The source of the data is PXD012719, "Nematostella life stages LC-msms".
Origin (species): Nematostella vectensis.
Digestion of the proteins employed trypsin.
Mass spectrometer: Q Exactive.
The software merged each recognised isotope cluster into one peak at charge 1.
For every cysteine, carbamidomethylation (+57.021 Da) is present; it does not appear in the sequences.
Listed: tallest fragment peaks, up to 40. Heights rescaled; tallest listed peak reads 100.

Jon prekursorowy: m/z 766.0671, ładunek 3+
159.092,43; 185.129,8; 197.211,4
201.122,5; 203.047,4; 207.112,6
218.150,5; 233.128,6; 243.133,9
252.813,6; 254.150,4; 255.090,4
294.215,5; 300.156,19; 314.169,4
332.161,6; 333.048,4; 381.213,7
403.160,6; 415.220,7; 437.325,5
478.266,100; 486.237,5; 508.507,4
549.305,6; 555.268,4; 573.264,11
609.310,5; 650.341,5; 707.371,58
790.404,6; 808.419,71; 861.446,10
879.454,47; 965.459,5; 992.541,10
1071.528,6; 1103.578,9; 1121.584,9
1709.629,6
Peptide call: ADIWSFGITAIELATGTAPYAK 0.99
Mods: none
Molecular formula: C107H162N24O32
Bond coverage: 12 of 21
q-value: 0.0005
Organism: Nematostella vectensis
Precursor neutral mass: 2295.179 Da
Order not fixed by the main ion series: A1-I3, F6-I11, G16-T17, A21-K22
Fragment assignments: y4 (478.266) | y8 (808.419) | y7 (707.371) | y9 (879.454) | imm W (159.092) | b3 (300.156) | b5 (573.264) | y9-H2O (861.446) | y10 (992.541) | IE internal (243.133) | y11-H2O (1103.578) | y11 (1121.584) | AI internal (185.129) | TAIE internal (415.220) | y3 (381.213) | APY internal (332.161) | y5 (549.305) | y8-H2O (790.404) | b4 (486.237) | y2 (218.150) | y2-NH3 (201.122) | AIE internal (314.169)